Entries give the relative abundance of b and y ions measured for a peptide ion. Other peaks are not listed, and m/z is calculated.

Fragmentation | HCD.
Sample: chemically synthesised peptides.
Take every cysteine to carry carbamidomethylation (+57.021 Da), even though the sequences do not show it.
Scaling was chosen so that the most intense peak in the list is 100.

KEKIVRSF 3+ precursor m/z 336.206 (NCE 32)
- 166.086 | 12 = y(1)
- 253.118 | 8 = y(2)
- 258.145 | 10 = b(2)
- 375.237 | 3 = y(6)^2+
- 386.240 | 5 = b(3)
- 409.219 | 50 = y(3)
- 508.288 | 100 = y(4)
- 621.372 | 50 = y(5)
- 749.467 | 2 = y(6)

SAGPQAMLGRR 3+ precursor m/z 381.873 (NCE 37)
- 159.076 | 51 = b(2)
- 166.114 | 1 = y(2)^2+
- 175.119 | 100 = y(1)
- 194.624 | 2 = y(3)^2+
- 216.098 | 6 = b(3)
- 251.166 | 5 = y(4)^2+
- 316.687 | 12 = y(5)^2+
- 331.220 | 2 = y(2)
- 352.205 | 39 = y(6)^2+
- 388.242 | 11 = y(3)
- 416.235 | 46 = y(7)^2+
- 464.761 | 25 = y(8)^2+
- 493.272 | 42 = y(9)^2+
- 501.326 | 12 = y(4)
- 528.790 | 5 = y(10)^2+
- 632.366 | 10 = y(5)
- 703.403 | 15 = y(6)
- 831.462 | 7 = y(7)

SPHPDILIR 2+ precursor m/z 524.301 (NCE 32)
- 175.119 | 8 = y(1)
- 185.092 | 5 = b(2)
- 288.203 | 1 = y(2)
- 322.151 | 21 = b(3)
- 363.729 | 17 = y(6)^2+
- 401.287 | 2 = y(3)
- 419.204 | 1 = b(4)
- 432.259 | 100 = y(7)^2+
- 480.785 | 4 = y(8)^2+
- 514.371 | 18 = y(4)
- 534.231 | 1 = b(5)
- 629.398 | 11 = y(5)
- 647.315 | 1 = b(6)
- 726.451 | 98 = y(6)
- 760.399 | 1 = b(7)
- 863.510 | 12 = y(7)
- 873.483 | 1 = b(8)
- 960.562 | 1 = y(8)